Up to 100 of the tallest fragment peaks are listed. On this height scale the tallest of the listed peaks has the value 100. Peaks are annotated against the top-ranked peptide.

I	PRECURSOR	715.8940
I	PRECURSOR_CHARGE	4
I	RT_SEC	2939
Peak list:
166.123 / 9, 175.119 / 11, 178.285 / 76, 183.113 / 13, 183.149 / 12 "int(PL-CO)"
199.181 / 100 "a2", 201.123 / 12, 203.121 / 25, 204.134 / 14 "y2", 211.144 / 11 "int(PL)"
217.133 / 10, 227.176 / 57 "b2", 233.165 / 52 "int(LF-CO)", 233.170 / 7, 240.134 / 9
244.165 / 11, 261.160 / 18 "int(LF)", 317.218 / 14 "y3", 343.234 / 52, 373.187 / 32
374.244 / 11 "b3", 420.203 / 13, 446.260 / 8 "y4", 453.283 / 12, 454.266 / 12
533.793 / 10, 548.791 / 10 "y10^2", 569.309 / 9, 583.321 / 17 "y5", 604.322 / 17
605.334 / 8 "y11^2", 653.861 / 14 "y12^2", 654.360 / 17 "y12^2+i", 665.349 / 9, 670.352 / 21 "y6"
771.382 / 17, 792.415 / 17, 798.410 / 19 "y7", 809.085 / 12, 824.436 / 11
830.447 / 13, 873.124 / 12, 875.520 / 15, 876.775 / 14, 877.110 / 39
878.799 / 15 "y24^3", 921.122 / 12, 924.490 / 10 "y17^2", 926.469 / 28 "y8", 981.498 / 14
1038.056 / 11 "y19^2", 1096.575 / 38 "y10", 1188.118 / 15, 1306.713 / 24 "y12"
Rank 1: ILFLNNAINHGIFSPLGIQQSHELGK (99%)
Mass error: +2.6 ppm
Observed mass: 2859.547 Da
Residues whose order the peaks leave open: L4-A7, I8-N9, H10-S14, G17-I18, G25-K26

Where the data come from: The sample comes from Escherichia coli. Anti-FLAG pulldown with TEV elution; sulfo-SDA crosslinking (50-1000 µM) with UV stimulation at 365 nm; LysC/trypsin digestion; Superdex peptide SEC fractionation; nanoLC on 50 cm EASY-Spray C18; Orbitrap Fusion Lumos DDA with HCD; xiSEARCH. Experimental condition: run type: fraction series; strain: K12; material: affinity pull-down eluate from cell lysate; genotype: SPA-tagged nusG; treatment: anti-FLAG pull-down, bait NusG; extract: sulfo-SDA crosslinked tryptic peptides, peptide size exclusion fraction; fraction: SEC fraction 06. Proteins were digested with trypsin. Measured on Orbitrap Fusion Lumos.